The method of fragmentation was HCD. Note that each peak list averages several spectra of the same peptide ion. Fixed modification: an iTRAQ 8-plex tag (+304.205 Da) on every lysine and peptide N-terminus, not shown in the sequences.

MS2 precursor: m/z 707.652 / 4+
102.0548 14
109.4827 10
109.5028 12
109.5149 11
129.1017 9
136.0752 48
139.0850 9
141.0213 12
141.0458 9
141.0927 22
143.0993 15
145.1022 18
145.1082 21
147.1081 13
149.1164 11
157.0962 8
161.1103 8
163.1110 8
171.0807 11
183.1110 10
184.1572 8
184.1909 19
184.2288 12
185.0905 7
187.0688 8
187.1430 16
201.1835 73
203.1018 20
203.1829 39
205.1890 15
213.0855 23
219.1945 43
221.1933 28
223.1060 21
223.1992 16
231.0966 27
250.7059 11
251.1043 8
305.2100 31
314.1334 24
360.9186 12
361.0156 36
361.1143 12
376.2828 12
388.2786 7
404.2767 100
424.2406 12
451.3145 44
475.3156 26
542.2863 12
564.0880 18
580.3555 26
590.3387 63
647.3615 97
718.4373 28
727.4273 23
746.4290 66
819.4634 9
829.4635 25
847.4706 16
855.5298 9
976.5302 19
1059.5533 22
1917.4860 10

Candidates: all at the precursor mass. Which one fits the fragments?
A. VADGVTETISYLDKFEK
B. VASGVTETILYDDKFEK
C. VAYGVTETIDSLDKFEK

VADGVTETISYLDKFEK, listed as A. Matched b and y fragment ions: 11 for A, 7 for B and 5 for C.

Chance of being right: 99%
Labelled peaks: 451.3145: y1, 580.3555: y2, 727.4273: y3, 819.4634: y8++, 404.2767: b1, 475.3156: b2, 590.3387: b3, 647.3615: b4, 746.4290: b5, 847.4706: b6, 976.5302: b7, 829.4635: b6-H2O, 1059.5533: b8-H2O, 376.2828: a1, 718.4373: a5, 129.1017: int GV-CO, 157.0962: int GV, 187.0688: int AD, 203.1018: int TE-CO, 213.0855: int TE-H2O, 223.1060: int SY-CO, 231.0966: int TE, 251.1043: int SY, 102.0548: E immonium, 136.0752: Y immonium, 305.2100: tag ion